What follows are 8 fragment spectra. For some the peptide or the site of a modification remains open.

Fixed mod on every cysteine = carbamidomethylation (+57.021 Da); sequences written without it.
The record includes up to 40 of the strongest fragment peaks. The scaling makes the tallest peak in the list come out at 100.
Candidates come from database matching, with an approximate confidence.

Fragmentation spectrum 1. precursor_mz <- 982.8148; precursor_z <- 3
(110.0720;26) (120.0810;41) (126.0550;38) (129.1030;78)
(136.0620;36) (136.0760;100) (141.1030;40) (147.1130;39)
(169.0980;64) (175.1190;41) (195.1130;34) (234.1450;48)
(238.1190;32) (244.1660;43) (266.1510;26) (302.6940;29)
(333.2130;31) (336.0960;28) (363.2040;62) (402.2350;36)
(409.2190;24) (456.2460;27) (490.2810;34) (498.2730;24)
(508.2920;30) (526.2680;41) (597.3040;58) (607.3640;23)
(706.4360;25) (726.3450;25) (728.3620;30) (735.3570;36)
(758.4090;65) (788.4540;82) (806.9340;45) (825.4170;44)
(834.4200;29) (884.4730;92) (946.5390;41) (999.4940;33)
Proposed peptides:
1. S(+79.97)PAPPPAYAPAYAPPPAYEAVPTSAVVSK [good]
Modifications: phosphorylation on S1 | Calculated mass: 2945.4252 Da | Bonds covered: 7 of 28
Fragment matches: {"y1-18": 129.1030, "immonium Y": 136.0760, "y1": 147.1130, "y2": 234.1450, "b3-98": 238.1190, "int. PAP": 266.1510, "y3": 333.2130, "b3": 336.0960, "int. PAPP": 363.2040, "int. PTSAV": 456.2460, "int. PPPAY": 526.2680, "int. PPPAYA": 597.3040, "y15^2+": 758.4090, "y8": 788.4540, "y16^2+": 806.9340, "b9-98": 834.4200}

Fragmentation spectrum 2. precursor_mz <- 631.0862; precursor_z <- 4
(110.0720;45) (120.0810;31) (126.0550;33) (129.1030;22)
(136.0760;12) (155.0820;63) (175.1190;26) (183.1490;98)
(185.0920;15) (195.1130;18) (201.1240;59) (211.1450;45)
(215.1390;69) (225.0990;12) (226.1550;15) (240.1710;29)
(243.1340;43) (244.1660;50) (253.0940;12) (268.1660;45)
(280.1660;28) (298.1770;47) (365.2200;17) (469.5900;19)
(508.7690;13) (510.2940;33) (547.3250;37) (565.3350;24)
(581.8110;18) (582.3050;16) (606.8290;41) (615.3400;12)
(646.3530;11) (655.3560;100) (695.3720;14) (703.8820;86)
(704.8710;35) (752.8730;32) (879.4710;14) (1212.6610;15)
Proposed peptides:
1. LEPGIPISPLPPPVHSHASALS(+79.97)PK [tentative]
2. LEPGIPISPLPPPVHSHAS(+79.97)ALSPK [speculative]
3. LEPGIPISPLPPPVHS(+79.97)HASALSPK [speculative]
Positional isomers that this scan does not fully resolve.
Fragment matches (best match): {"immonium H": 110.0720, "y1-18": 129.1030, "a2": 215.1390, "y2-18": 226.1550, "b2": 243.1340, "y2": 244.1660, "int. PGI": 268.1660, "int. PIS-18": 280.1660, "int. PIS": 298.1770, "int. PGIP": 365.2200, "y10-98^2+": 508.7690, "b5": 510.2940, "int. PGIPIS": 565.3350, "y12-98^2+": 606.8290, "y13-98^2+": 655.3560, "y14-98^2+": 703.8820, "y14^2+": 752.8730, "y9-98": 879.4710, "y12-98": 1212.6610}

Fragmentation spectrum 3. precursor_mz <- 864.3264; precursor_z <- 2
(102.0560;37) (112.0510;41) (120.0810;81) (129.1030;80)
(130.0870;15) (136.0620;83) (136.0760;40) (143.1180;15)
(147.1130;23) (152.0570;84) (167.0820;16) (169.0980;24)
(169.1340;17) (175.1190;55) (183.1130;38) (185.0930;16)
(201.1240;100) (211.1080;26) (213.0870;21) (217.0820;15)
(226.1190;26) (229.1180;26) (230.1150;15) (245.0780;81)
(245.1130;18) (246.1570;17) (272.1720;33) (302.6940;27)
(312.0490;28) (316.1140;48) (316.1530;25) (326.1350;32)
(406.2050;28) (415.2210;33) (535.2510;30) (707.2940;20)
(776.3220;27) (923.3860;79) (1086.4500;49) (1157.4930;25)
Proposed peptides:
1. EVDEAYFS(+79.97)GDESGSR [firm]
Modifications: phosphorylation on S8 | Calculated mass: 1726.6360 Da | Bonds covered: 5 of 14
Fragment matches: {"a1": 102.0560, "immonium F": 120.0810, "immonium Y": 136.0760, "y1": 175.1190, "a2": 201.1240, "b2-18": 211.1080, "int. ES": 217.0820, "b2": 229.1180, "int. DE": 245.0780, "int. DEA": 316.1140, "a3": 316.1530, "b3-18": 326.1350, "y4": 406.2050, "y5": 535.2510, "b6": 707.2940, "y8-98": 776.3220, "b8-98": 923.3860, "y10-98": 1086.4500, "y11-98": 1157.4930}

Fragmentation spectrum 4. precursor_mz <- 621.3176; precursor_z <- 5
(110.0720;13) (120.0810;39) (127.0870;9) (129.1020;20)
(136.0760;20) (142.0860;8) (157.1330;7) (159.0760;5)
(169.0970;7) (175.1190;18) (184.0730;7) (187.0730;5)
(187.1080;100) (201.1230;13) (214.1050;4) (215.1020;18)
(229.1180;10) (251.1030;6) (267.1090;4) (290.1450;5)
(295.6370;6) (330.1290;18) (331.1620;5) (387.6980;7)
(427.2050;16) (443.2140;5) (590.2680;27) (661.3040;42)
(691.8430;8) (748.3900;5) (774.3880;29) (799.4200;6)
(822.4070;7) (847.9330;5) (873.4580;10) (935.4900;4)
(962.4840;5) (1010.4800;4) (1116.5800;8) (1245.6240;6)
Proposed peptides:
1. DVDLLKDYFDALAQLHESGVVLAYHDR [firm]
Modifications: none | Calculated mass: 3101.5458 Da | Bonds covered: 17 of 26
Fragment matches: {"immonium H": 110.0720, "immonium F": 120.0810, "immonium Y": 136.0760, "int. DA-28": 159.0760, "y1": 175.1190, "int. DA": 187.0730, "a2": 187.1080, "int. DL-28": 201.1230, "y3^2+": 214.1050, "b2": 215.1020, "int. DL": 229.1180, "int. HE": 267.1090, "y2": 290.1450, "y4^2+": 295.6370, "b3": 330.1290, "y6^2+": 387.6980, "y3": 427.2050, "b4": 443.2140, "y4": 590.2680, "y5": 661.3040, "y12^2+": 691.8430, "y13^2+": 748.3900, "y6": 774.3880, "b7": 799.4200, "y15^2+": 847.9330, "y7": 873.4580, "b8": 962.4840, "y10": 1116.5800, "y11": 1245.6240}

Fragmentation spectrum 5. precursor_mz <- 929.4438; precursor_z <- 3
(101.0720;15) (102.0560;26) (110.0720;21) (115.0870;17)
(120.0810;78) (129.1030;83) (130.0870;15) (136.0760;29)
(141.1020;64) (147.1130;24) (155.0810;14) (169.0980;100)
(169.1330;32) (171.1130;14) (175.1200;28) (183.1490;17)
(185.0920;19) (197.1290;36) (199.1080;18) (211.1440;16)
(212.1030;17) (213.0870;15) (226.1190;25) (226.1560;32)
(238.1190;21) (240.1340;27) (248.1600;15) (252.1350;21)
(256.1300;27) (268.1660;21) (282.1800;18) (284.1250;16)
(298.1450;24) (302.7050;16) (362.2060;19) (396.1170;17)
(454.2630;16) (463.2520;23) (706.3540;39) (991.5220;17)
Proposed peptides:
1. S(+79.97)VEYPKPEISTAPASSAATLGWTNTK [good]
Modifications: phosphorylation on S1 | Calculated mass: 2785.3212 Da | Bonds covered: 7 of 25
Fragment matches: {"immonium E": 102.0560, "y1-18": 129.1030, "y1-17": 130.0870, "immonium Y": 136.0760, "y1": 147.1130, "b2-98": 169.0980, "int. PAS-18": 238.1190, "int. APA": 240.1340, "y2": 248.1600, "int. PAS": 256.1300, "y3": 362.2060, "b3": 396.1170, "y4": 463.2520, "y6": 706.3540, "y9": 991.5220}

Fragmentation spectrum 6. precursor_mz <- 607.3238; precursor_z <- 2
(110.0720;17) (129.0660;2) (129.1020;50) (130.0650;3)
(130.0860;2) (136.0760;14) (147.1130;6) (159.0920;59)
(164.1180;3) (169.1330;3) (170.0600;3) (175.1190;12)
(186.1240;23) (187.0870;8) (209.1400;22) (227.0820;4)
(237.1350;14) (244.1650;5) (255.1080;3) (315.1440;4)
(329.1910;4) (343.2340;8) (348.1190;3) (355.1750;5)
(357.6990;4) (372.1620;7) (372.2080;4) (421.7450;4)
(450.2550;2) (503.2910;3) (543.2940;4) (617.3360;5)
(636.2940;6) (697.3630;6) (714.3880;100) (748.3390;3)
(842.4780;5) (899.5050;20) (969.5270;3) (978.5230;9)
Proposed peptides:
1. GAWGKPNGTVAR [firm]
Modifications: none | Calculated mass: 1212.6364 Da | Bonds covered: 7 of 11
Fragment matches: {"b2": 129.0660, "immonium W": 159.0920, "y1": 175.1190, "int. GK": 186.1240, "b3": 315.1440, "y7^2+": 357.6990, "b4": 372.1620, "y8^2+": 421.7450, "y9^2+": 450.2550, "y5": 503.2910, "y10^2+": 543.2940, "y6": 617.3360, "y7-17": 697.3630, "y7": 714.3880, "y8": 842.4780, "y9": 899.5050}

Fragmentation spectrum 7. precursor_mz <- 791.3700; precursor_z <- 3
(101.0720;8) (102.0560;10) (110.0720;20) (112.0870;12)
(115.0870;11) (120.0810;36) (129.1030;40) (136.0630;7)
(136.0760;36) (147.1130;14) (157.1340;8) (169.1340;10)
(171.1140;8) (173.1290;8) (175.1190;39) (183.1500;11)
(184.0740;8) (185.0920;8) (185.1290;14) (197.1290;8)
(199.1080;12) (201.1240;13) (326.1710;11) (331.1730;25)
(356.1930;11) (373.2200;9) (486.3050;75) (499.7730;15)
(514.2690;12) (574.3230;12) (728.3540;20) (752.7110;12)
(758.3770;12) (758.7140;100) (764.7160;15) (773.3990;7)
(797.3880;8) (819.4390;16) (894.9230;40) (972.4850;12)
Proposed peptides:
1. SSRPSLEGGRPS(+79.97)FDAFDLPTR [good]
2. SSRPS(+79.97)LEGGRPSFDAFDLPTR [speculative]
Positional isomers that this scan does not fully resolve.
Modifications: phosphorylation on S12 | Calculated mass: 2371.0958 Da | Bonds covered: 6 of 20
Fragment matches (best match): {"immonium E": 102.0560, "immonium R-17": 112.0870, "immonium F": 120.0810, "int. PT-28": 171.1140, "int. SL-28": 173.1290, "y1": 175.1190, "int. PS": 185.0920, "int. PT": 199.1080, "int. SL": 201.1240, "int. DLP": 326.1710, "b3": 331.1730, "y3-17": 356.1930, "y3": 373.2200, "y4": 486.3050, "b10^2+": 514.2690, "b14-98^2+": 728.3540, "parent-98^3+": 758.7140, "b8-17": 797.3880, "y7": 819.4390, "b17-98^2+": 894.9230, "y18-98^2+": 972.4850}

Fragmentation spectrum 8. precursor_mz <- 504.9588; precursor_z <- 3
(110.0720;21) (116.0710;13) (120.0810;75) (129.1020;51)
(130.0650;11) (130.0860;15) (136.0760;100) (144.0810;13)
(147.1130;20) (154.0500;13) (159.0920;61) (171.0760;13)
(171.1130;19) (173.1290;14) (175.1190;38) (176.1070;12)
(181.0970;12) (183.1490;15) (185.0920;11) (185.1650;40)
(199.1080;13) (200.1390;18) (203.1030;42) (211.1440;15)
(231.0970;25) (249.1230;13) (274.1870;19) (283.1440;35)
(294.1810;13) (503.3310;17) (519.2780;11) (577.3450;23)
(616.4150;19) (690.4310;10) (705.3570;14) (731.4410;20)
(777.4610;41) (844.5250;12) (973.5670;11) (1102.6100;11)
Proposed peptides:
1. VLPTEELDLSLKR [firm]
Modifications: none | Calculated mass: 1511.8559 Da | Bonds covered: 7 of 12
Fragment matches: {"y1": 175.1190, "a2": 185.1650, "y3-17^2+": 200.1390, "y4": 503.3310, "y5": 616.4150, "y6": 731.4410, "y7": 844.5250, "y8": 973.5670, "y9": 1102.6100}

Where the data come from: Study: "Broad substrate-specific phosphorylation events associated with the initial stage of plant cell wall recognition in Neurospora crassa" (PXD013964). The origin of the sample is Neurospora crassa. Protease: trypsin. The spectra were recorded on Q Exactive.